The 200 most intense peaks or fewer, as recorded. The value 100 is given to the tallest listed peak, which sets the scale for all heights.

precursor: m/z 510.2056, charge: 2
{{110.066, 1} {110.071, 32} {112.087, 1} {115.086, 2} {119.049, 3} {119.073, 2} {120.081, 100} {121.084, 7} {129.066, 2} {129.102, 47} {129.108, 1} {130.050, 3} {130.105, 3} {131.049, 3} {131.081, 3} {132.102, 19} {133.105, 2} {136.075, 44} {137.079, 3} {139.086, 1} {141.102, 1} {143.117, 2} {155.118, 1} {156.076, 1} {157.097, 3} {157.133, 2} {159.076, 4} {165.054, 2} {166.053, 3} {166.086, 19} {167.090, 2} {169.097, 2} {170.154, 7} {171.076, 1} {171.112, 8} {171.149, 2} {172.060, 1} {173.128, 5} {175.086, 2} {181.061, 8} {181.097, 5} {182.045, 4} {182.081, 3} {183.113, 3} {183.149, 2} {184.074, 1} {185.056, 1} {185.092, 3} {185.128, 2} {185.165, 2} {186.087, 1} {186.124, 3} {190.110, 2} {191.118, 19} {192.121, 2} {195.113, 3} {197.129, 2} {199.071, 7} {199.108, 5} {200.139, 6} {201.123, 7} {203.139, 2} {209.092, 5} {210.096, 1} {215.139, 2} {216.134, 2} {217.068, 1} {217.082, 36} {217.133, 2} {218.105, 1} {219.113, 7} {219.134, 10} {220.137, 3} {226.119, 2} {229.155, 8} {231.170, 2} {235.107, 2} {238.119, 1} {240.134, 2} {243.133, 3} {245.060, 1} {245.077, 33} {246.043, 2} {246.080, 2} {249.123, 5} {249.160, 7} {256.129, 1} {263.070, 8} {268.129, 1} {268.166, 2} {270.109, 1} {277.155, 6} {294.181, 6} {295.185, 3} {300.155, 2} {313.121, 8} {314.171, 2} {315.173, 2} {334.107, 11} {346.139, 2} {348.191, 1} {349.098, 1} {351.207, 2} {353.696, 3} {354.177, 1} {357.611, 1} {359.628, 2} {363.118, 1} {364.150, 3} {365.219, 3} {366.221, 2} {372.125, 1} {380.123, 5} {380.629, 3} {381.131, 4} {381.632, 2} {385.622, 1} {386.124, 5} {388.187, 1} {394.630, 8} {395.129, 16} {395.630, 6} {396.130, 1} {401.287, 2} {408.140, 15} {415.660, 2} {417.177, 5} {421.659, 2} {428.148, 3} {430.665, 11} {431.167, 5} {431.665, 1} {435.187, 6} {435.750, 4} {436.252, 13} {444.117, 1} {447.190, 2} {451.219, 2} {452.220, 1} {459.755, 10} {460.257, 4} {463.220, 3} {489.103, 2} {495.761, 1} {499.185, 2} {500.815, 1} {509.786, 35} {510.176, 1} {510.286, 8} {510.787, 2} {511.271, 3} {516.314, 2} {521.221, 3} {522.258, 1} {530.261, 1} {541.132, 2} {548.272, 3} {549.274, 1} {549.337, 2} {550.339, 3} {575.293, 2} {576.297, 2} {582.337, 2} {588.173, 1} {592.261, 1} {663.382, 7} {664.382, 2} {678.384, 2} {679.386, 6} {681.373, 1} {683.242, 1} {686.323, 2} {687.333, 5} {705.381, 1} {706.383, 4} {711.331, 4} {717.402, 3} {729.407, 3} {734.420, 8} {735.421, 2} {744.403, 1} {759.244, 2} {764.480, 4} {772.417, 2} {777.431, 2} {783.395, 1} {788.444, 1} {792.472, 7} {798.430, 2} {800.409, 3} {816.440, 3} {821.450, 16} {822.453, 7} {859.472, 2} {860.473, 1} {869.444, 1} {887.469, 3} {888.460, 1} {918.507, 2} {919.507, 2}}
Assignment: DEYIADM[Oxidation]F (99%)
Modifications: oxidation on M7; Elemental formula: C45H62N8O17S; Calculated monoisotopic mass: 1018.3954 Da; Precursor error: +1.3 ppm; Explained intensity: 32%; Protein match: Reticulocalbin-1 (RCN1, Q15293); Neutral mass: 1018.397 Da
Explained peaks: 120.081 = immonium F | 121.084 = immonium F 13C | 136.075 = immonium Y | 137.079 = immonium Y 13C | 166.086 = y1 | 167.090 = y1 13C | 217.082 = a2 | 245.077 = b2 | 246.080 = b2 13C | 249.123 = y2-CH4SO | 300.155 = int IAD | 313.121 = y2 | 334.107 = int ADM[Oxidation] | 348.191 = int YIA | 364.150 = y3-CH4SO | 408.140 = b3 | 428.148 = y3 | 435.187 = y4-CH4SO | 447.190 = int IADM[Oxidation] | 463.220 = int YIAD | 499.185 = y4 | 521.221 = b4 | 548.272 = y5-CH4SO | 549.274 = y5-CH4SO 13C | 592.261 = b5 | 711.331 = y6-CH4SO

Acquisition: Material from Homo sapiens was analysed. Experimental condition: strain: LP-1; material: cell line MHC class I immunopeptides; extract: sequential acetonitrile elution (mix). The experiment did not involve protease digestion of the sample. MS instrument: Q Exactive | fragmentation: HCD.